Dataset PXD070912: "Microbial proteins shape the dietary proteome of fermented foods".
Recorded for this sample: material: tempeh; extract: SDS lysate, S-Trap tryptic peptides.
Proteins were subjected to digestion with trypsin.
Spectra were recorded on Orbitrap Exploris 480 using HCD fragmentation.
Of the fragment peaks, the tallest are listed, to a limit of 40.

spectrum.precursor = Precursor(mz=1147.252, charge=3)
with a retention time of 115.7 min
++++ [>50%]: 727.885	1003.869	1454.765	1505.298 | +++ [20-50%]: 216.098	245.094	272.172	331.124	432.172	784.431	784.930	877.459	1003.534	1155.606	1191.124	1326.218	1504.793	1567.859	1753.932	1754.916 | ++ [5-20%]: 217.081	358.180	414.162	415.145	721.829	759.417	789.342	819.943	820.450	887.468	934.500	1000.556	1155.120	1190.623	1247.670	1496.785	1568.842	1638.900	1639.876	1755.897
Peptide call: TNDTPM[+15.9949]IGTLAGANSLLN[+0.9840]ALPEEVIQHTFNLK
Assignment confidence: moderate
Runners-up: TNDTP[+15.9949]MIGTLAGANSLLN[+0.9840]ALPEEVIQHTFNLK [very low]
Peak labels for the first candidate: b2 (216.10) | int. DT (217.08) | int. PM[+15.9949] (245.09) | b3 (331.12) | int. PM[+15.9949]I (358.18) | b4-18 (414.16) | b4-17 (415.15) | b4 (432.17) | y12^2 (727.89) | y6 (759.42) | y13^2 (784.43) | y13^2 M+1 (784.93) | b7 (789.34) | y14^2 (819.94) | y14^2 M+1 (820.45) | y15^2 (877.46) | y7 (887.47) | y8 (1000.56) | y21^2 (1155.12) | y22^2 (1190.62) | y22^2 M+1 (1191.12) | y25^2 (1326.22) | y12 (1454.77) | y28^2 (1504.79) | y28^2 M+1 (1505.30) | y13 (1567.86) | y14 (1638.90) | y15 (1753.93)